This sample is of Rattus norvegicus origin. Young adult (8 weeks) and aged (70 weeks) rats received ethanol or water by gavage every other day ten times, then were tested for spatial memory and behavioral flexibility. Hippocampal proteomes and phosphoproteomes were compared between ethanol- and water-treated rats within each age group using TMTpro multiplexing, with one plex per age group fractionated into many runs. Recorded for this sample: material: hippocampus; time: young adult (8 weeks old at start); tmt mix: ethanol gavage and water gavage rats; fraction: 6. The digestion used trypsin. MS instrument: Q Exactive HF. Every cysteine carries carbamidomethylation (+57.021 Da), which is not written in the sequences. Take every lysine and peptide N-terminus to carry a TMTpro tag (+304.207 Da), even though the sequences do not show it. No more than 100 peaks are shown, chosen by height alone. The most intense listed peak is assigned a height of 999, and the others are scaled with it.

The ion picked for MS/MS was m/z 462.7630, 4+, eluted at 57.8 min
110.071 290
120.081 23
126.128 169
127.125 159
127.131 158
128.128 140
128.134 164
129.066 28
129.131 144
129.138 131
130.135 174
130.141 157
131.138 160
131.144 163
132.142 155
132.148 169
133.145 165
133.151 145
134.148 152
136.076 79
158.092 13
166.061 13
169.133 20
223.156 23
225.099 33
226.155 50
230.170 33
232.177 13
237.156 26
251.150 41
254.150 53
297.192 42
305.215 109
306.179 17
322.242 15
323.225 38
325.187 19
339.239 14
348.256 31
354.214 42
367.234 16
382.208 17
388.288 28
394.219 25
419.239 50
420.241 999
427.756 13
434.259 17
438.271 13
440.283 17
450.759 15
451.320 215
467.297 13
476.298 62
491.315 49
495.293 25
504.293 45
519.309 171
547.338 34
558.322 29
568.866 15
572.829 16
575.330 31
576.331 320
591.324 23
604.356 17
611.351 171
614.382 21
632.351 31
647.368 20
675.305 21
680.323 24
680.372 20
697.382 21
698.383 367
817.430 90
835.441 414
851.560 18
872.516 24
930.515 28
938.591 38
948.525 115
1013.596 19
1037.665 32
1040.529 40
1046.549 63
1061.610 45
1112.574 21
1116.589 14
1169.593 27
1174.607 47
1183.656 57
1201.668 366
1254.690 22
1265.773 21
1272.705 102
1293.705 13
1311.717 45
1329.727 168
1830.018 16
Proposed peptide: DVGAGT(-h2o)LLHSCK
Confidence: fairly high
Mods: dehydration on T6; Molecular formula: C68[13C]14H136N18[15N]4O23S; Theoretical neutral mass: 1847.0220 Da; Mass error: +0.5 ppm; Backbone bonds with an ion: 11 of 11; Neutral mass: 1847.023 Da
Identified fragments: 451.320 (y1) | 611.351 (y2) | 306.179 (y2 2+) | 698.383 (y3) | 835.441 (y4) | 948.525 (y5) | 1061.610 (y6) | 572.829 (y7 2+) | 1201.668 (y8) | 1272.705 (y9) | 1329.727 (y10) | 420.241 (b1) | 519.309 (b2) | 576.331 (b3) | 647.368 (b4) | 1013.596 (b8) | 680.372 (y3-H2O) | 817.430 (y4-H2O) | 930.515 (y5-H2O) | 1183.656 (y8-H2O) | 1254.690 (y9-H2O) | 1311.717 (y10-H2O) | 558.322 (b3-H2O) | 491.315 (a2) | 129.066 (int GA) | 223.156 (int LH-CO) | 225.099 (int HS) | 251.150 (int LH) | 254.150 (int GT(-h2o)L) | 325.187 (int AGT(-h2o)L) | 367.234 (int GT(-h2o)LL) | 110.071 (imm H) | 305.215 (intact tag) | 126.128 (tag reporter) | 127.125 (tag reporter) | 127.131 (tag reporter) | 128.128 (tag reporter) | 128.134 (tag reporter) | 129.131 (tag reporter) | 129.138 (tag reporter) | 130.135 (tag reporter) | 130.141 (tag reporter) | 131.138 (tag reporter) | 131.144 (tag reporter) | 132.142 (tag reporter) | 132.148 (tag reporter) | 133.145 (tag reporter) | 133.151 (tag reporter) | 134.148 (tag reporter)